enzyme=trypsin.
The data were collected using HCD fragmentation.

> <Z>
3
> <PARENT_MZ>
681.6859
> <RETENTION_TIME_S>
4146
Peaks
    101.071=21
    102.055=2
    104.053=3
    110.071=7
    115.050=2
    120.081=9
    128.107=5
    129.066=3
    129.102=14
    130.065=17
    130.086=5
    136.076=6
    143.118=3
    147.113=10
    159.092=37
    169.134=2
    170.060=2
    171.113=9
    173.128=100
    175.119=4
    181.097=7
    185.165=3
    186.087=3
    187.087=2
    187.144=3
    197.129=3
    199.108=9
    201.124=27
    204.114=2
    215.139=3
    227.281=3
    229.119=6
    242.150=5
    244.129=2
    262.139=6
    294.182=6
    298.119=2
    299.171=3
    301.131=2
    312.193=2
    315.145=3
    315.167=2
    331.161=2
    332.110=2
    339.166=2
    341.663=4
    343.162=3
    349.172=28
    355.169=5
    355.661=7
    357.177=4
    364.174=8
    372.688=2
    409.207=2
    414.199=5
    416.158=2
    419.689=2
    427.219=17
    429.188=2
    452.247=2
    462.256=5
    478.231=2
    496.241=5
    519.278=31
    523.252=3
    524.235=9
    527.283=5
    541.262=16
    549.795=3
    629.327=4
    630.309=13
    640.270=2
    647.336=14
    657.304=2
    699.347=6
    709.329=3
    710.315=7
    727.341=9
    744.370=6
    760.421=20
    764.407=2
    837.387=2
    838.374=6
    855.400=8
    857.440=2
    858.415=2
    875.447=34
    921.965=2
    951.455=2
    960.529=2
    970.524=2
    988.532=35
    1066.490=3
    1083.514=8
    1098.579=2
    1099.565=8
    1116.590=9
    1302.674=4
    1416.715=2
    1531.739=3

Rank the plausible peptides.
TVPTLDNWQLDLQGISDK 99%

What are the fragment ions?
y1: 147.11
y2: 262.14
y3: 349.17
y4: 462.26
y5: 519.28
y6: 647.34
y7: 760.42
y8: 875.45
y9: 988.53
y10: 1116.59
y11: 1302.67
y12: 1416.72
y13: 1531.74
y16++: 921.97
b2: 201.12
y1-H2O: 129.10
y1-NH3: 130.09
y2-H2O: 244.13
y3-H2O: 331.16
y6-H2O: 629.33
y6-NH3: 630.31
y6-H2O++: 315.17
y8-H2O: 857.44
y8-NH3: 858.42
y9-H2O: 970.52
y10-H2O: 1098.58
y10-NH3: 1099.57
y10-H2O++: 549.80
a2: 173.13
internal-GI-CO: 143.12
internal-VP-CO: 169.13
internal-GI: 171.11
internal-PT-H2O: 181.10
internal-QG: 186.09
internal-TL-CO: 187.14
internal-VP: 197.13
internal-PT: 199.11
internal-TL: 215.14
internal-LD: 229.12
internal-QL: 242.15
internal-PTL-H2O: 294.18
internal-LQG: 299.17
internal-NW: 301.13
internal-PTL: 312.19
internal-WQ: 315.15
internal-LDN: 343.16
internal-QLD: 357.18
internal-DLQG: 414.20
internal-DNW: 416.16
internal-PTLD: 427.22
internal-NWQ: 429.19
internal-PTLDN: 541.26
internal-PTLDNW: 727.34
Q immonium: 101.07
W immonium: 159.09

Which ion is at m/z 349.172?
That's y3 at m/z 349.172, in other words the last 3 residues (SDK), charge 1+.

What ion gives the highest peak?
m/z: 173.128 | Ion: a2 | Description: the first 2 residues (TV), charge 1+, minus CO

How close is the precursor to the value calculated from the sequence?
Error in ppm: +1.9 (calculated m/z 681.6846).